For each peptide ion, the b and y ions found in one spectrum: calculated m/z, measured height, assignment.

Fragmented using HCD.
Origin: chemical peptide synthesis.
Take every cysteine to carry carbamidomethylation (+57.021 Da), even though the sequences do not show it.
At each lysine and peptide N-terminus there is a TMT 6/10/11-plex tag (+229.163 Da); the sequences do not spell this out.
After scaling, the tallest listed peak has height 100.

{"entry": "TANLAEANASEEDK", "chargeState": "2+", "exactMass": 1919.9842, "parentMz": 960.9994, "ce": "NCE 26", "mzs": [376.276,629.382,700.419,829.462,1092.537,1292.617,1545.723], "intensities": [100,25,25,25,25,25,25], "ann": ["y(1)","b(4)","b(5)","b(6)","y(8)","y(10)","b(13)"]}

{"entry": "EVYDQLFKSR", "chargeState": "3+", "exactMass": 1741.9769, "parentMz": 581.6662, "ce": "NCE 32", "mzs": [175.119,262.151,310.208,359.213,383.742,440.284,458.281,504.314,561.827,619.409,621.345,643.359,692.893,736.371,741.424,766.477,784.940,864.430,879.561,977.514,1007.620], "intensities": [6,2,1,7,2,3,9,100,2,2,8,6,12,62,8,4,13,12,2,4,1], "ann": ["y(1)","y(2)","y(3)^2+","b(1)","y(4)^2+","y(5)^2+","b(2)","y(6)^2+","y(7)^2+","y(3)","b(3)","y(8)^2+","y(9)^2+","b(4)","b(8)^2+","y(4)","b(9)^2+","b(5)","y(5)","b(6)","y(6)"]}

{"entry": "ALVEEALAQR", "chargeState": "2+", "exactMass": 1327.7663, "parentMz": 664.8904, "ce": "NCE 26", "mzs": [175.119,301.207,303.178,374.215,414.291,487.299,513.360,558.336,642.402,687.378,771.445,816.421,842.482,915.489,955.566,1026.603,1028.573,1154.662], "intensities": [83,82,13,18,84,17,42,100,74,58,96,57,97,67,90,71,93,35], "ann": ["y(1)","b(1)","y(2)","y(3)","b(2)","y(4)","b(3)","y(5)","b(4)","y(6)","b(5)","y(7)","b(6)","y(8)","b(7)","b(8)","y(9)","b(9)"]}

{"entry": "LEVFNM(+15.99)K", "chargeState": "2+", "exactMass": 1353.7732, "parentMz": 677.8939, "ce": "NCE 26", "mzs": [343.254,376.276,472.297,523.311,571.365,718.434,784.422,832.477,883.491,979.512,1012.534], "intensities": [71,21,100,7,50,43,43,21,43,14,57], "ann": ["b(1)","y(1)","b(2)","y(2)","b(3)","b(4)","y(4)","b(5)","y(5)","b(6)","y(6)"]}

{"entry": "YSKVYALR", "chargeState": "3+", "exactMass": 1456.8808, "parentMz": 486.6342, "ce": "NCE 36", "mzs": [175.119,288.203,359.240,393.234,419.265,468.800,480.266,489.819,522.303,533.335,550.331,585.850,621.372,642.392,1065.662,1099.655,1170.692], "intensities": [100,3,5,9,24,49,4,4,9,19,71,83,8,31,1,3,1], "ann": ["y(1)","y(2)","y(3)","b(1)","b(3)^2+","b(4)^2+","b(2)","y(6)^2+","y(4)","y(7)^2+","b(5)^2+","b(6)^2+","y(5)","b(7)^2+","y(7)","b(5)","b(6)"]}

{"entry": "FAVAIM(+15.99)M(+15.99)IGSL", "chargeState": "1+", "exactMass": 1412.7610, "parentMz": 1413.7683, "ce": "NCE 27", "mzs": [377.239,448.276,536.275,547.344,618.381,683.310,731.465,867.431,878.501,966.500,1025.536,1037.537,1138.620,1195.642,1282.674], "intensities": [12,19,4,56,68,8,100,6,44,4,33,5,55,15,26], "ann": ["b(1)","b(2)","y(5)","b(3)","b(4)","y(6)","b(5)","y(8)","b(6)","y(9)","b(7)","y(10)","b(8)","b(9)","b(10)"]}

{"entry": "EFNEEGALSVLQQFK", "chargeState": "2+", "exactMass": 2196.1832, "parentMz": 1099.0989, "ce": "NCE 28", "mzs": [359.213,376.276,506.281,523.344,620.324,651.403,749.367,779.461,878.409,892.545,935.431,991.614,1006.468,1078.646,1119.552,1191.730,1206.584,1305.652,1319.788,1418.736,1448.831,1546.795,1674.854], "intensities": [48,76,36,73,28,60,60,59,94,95,32,42,65,100,84,41,40,40,67,33,39,24,20], "ann": ["b(1)","y(1)","b(2)","y(2)","b(3)","y(3)","b(4)","y(4)","b(5)","y(5)","b(6)","y(6)","b(7)","y(7)","b(8)","y(8)","b(9)","b(10)","y(10)","b(11)","y(11)","b(12)","b(13)"]}

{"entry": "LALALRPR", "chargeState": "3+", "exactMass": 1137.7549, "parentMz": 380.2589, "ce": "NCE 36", "mzs": [136.589,175.119,214.640,271.182,272.172,306.701,343.254,363.243,398.761,414.291,428.273,434.303,482.829,527.375,541.357,598.413,612.394,711.497,725.478,796.515], "intensities": [1,31,2,4,40,5,42,7,26,100,3,5,3,49,5,29,11,4,8,14], "ann": ["y(2)^2+","y(1)","y(3)^2+","y(4)^2+","y(2)","y(5)^2+","b(1)","y(6)^2+","y(7)^2+","b(2)","y(3)","b(6)^2+","b(7)^2+","b(3)","y(4)","b(4)","y(5)","b(5)","y(6)","y(7)"]}

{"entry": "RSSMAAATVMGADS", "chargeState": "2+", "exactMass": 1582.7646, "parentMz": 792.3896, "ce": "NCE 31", "mzs": [221.077,292.114,349.135,386.271,452.747,480.176,503.271,552.805,579.244,618.326,646.836,682.355,691.376,739.868,762.413,833.450,904.487,1005.535,1104.603,1235.644,1292.665], "intensities": [13,2,6,2,9,15,52,70,2,40,76,37,10,100,4,5,7,15,20,9,3], "ann": ["y(2)","y(3)","y(4)","b(1)","b(7)^2+","y(5)","b(8)^2+","b(9)^2+","y(6)","b(10)^2+","b(11)^2+","b(12)^2+","b(4)","b(13)^2+","b(5)","b(6)","b(7)","b(8)","b(9)","b(10)","b(11)"]}

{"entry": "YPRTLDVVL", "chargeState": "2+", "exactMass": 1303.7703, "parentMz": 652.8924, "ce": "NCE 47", "mzs": [132.102,231.170,374.221,393.234,408.253,430.763,488.277,490.286,537.811,587.345,747.435,815.499,860.519,912.551,975.546], "intensities": [5,7,5,47,1,5,100,3,3,1,4,2,2,4,17], "ann": ["y(1)","y(2)","b(4)^2+","b(1)","y(7)^2+","b(5)^2+","b(6)^2+","b(2)","b(7)^2+","b(8)^2+","b(4)","y(7)","b(5)","y(8)","b(6)"]}